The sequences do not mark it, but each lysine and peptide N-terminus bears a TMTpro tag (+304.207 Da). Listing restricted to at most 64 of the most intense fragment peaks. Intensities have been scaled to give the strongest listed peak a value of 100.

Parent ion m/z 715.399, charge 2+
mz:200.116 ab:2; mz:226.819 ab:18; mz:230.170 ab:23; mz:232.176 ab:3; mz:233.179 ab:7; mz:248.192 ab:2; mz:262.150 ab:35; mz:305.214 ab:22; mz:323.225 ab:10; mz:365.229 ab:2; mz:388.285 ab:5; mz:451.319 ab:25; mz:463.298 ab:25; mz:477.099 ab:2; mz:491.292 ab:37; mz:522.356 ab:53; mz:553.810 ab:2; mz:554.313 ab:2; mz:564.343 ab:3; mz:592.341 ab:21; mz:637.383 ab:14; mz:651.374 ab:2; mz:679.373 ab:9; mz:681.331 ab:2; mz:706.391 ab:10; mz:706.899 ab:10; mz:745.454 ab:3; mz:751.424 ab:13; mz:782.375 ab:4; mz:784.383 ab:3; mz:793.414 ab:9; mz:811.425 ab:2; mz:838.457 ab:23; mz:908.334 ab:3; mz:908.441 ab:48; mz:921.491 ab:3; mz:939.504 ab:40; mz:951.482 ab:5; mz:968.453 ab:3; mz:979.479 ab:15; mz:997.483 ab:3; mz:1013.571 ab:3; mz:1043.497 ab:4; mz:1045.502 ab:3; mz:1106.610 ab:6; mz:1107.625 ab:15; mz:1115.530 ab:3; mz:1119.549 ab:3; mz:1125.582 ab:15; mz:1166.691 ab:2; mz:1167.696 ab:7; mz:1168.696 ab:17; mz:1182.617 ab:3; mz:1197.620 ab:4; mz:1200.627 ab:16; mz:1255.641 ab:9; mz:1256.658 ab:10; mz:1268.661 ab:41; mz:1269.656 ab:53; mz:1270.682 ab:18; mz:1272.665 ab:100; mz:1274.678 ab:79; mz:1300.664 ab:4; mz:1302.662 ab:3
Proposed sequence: WTSNDAK
Conf.: 99%
PTMs: only the fixed ones; Elemental formula: C51[13C]14H102N12[15N]4O19; Intensity explained: 41%; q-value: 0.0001; Protein match: HTH cro/C1-type domain-containing protein (Bd1885, Q6MLW8); Position in protein: 169-175; Protein's organism: Bdellovibrio bacteriovorus; Residues whose order the peaks leave open: none
Interpreted peaks:
mz,ion
305.214,tag ion
451.319,y1
463.298,a1
491.292,b1
522.356,y2
564.343,a2
592.341,b2
637.383,y3
651.374,a3
679.373,b3
706.391,prec-H2O 2+
706.899,prec-H2O 2+ isotope
751.424,y4
793.414,b4
838.457,y5
908.441,b5
921.491,y6-H2O
939.504,y6
951.482,a6
979.479,b6

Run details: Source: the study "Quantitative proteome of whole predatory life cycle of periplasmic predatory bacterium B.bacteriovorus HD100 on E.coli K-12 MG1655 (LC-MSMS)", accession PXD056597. Origin (species): Bdellovibrio bacteriovorus HD100. The study measures the proteome of the predatory bacterium Bdellovibrio bacteriovorus HD100 across its whole predatory life cycle on Escherichia coli K-12 MG1655 prey, sampling from 15 min to 7 h after mixing, plus attack-phase predator and prey-only controls. Each biological replicate (five in total) was TMTpro 18-plex labelled with a pooled reference, then fractionated at high pH before LC-MS/MS. Experimental condition: strain: HD100 and K-12 MG1655; material: cell pellet; genotype: wild type; medium: Ca/HEPES buffer. The peptides result from digestion with trypsin. The instrument was Orbitrap Fusion Lumos.